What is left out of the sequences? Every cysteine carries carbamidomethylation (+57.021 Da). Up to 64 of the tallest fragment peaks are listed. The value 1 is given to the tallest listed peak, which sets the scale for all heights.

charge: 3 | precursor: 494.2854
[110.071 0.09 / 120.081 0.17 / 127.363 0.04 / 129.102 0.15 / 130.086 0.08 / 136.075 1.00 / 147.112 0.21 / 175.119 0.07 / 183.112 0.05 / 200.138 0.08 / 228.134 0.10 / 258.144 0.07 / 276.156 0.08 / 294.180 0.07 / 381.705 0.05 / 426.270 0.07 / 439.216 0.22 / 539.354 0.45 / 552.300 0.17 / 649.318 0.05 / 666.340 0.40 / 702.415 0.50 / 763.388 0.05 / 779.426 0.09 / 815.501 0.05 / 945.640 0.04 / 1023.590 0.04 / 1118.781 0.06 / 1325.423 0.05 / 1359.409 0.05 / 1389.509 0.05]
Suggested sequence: KPVTLYLNIYEK
Probability correct: 0.99
Other candidates: none
Modified residues: none; Molecular formula: C71H113N15O19; Monoisotopic mass: 1479.8337 Da; Intensity explained: 82%; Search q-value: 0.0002; Residues whose order the peaks leave open: K1-T4
Assignments: {"147.112": "y1", "276.156": "y2", "439.216": "y3", "552.300": "y4", "666.340": "y5", "779.426": "y6", "426.270": "b4", "539.354": "b5", "702.415": "b6", "815.501": "b7", "129.102": "y1-H2O", "130.086": "y1-NH3", "258.144": "y2-H2O", "649.318": "y5-NH3", "381.705": "y6-NH3++", "200.138": "int(LN-CO)", "228.134": "int(LN)", "136.075": "immonium Y"}

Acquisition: Source organism: Flavobacterium johnsoniae. Experimental condition: strain: CJ1827 (streptomycin-resistant derivative of ATCC 17061); material: cell lysate; medium: Casitone Yeast Extract (CYE); extract: anti-GFP co-immunoprecipitation after DSSO cross-linking. The digestion used trypsin. For these measurements the instrument was Q Exactive Plus. Note that fragments of known charge are reported as if singly charged.